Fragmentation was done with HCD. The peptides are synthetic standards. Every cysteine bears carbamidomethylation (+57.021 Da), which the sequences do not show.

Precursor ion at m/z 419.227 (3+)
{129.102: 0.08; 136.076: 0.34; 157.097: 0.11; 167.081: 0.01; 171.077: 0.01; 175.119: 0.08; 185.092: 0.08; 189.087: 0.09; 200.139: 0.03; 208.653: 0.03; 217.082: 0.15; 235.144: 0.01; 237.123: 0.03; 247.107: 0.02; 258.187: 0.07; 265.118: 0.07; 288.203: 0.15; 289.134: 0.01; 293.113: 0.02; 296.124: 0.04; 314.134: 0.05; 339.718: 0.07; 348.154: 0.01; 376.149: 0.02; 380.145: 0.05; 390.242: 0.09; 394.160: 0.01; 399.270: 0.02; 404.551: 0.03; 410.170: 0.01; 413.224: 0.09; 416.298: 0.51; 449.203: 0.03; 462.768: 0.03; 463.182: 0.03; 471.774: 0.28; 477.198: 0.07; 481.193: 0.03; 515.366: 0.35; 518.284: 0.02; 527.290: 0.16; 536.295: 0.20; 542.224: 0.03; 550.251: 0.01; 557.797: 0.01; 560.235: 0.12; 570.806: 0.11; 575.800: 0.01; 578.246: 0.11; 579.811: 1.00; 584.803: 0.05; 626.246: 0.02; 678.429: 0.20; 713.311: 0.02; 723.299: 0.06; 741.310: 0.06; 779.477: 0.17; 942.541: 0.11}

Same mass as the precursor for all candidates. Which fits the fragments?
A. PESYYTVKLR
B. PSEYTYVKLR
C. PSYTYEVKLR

Best fit: B
Matched ions (b and y): 14 for A, 19 for B and 12 for C.

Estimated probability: 99%
What each peak is: {"y1 +R": 175.12, "y2 +L": 288.20, "y3 +K": 416.30, "y3²⁺": 208.65, "y4 +V": 515.37, "y4²⁺": 258.19, "y5 +Y": 678.43, "y5²⁺": 339.72, "y6 +T": 779.48, "y6²⁺": 390.24, "y7 +Y": 942.54, "y7²⁺": 471.77, "y8²⁺ +E": 536.30, "y9²⁺ +S": 579.81, "b2 +PS": 185.09, "b3 +E": 314.13, "b4 +Y": 477.20, "b5 +T": 578.25, "b6 +Y": 741.31, "y3-NH3": 399.27, "y3-NH3²⁺": 200.14, "y7-H2O²⁺": 462.77, "y8-H2O²⁺": 527.29, "y9-H2O²⁺": 570.81, "b2-H2O": 167.08, "b3-H2O": 296.12, "b5-H2O": 560.24, "b6-H2O": 723.30, "a2": 157.10, "a4": 449.20, "a5": 550.25, "a6": 713.31, "parent-H2O³⁺": 413.22, "internal-SE-CO": 189.09, "internal-SE": 217.08, "internal-YT-CO": 237.12, "internal-YT-H2O": 247.11, "internal-YT": 265.12, "internal-EY": 293.11, "internal-EYT-H2O": 376.15, "internal-SEY": 380.15, "internal-EYT": 394.16, "internal-SEYT": 481.19, "imm Y": 136.08}